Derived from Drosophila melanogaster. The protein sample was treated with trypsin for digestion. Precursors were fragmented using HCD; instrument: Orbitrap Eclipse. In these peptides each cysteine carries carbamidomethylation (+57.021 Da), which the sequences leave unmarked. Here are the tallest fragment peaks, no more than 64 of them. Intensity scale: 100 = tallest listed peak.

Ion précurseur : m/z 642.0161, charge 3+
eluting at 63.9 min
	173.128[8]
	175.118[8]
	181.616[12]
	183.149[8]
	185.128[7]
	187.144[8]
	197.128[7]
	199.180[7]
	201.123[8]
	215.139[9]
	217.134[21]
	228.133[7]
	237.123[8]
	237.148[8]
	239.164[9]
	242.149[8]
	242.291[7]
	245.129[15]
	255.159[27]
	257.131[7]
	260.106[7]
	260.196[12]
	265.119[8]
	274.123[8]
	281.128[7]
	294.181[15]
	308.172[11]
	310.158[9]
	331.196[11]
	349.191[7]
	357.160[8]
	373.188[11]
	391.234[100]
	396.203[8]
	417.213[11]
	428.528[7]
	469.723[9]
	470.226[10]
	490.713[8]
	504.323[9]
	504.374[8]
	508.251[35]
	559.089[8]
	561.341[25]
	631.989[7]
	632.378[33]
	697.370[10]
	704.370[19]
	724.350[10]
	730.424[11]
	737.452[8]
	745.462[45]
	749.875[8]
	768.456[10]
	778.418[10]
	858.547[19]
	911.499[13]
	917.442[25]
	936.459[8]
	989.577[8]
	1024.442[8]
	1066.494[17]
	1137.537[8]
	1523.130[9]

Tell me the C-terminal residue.
Lysine, K.

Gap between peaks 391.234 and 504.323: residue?
Delta = 113.089; match: leucine or isoleucine (L/I) (residue mass 113.084).

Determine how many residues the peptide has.
A total of 19 residues.

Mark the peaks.
260.196 = y2, 391.234 = y3, 504.323 = y4, 561.341 = y5, 632.378 = y6, 745.462 = y7, 858.547 = y8, 989.577 = y9, 308.172 = b3, 508.251 = b5, 704.370 = b7, 396.203 = b8²⁺, 1066.494 = b11, 917.442 = b10-H2O, 185.128 = internal LA, 197.128 = internal PV, 217.134 = internal MI-CO, 242.149 = internal LAG, 245.129 = internal MI, 373.188 = internal AGIM

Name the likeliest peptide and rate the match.
AHVEAPVSGSMILAGIMLK
ID confidence: 0.99

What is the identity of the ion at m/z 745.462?
Ion y7 is the peak at m/z 745.462: the last 7 residues (LAGIMLK), charge 1+.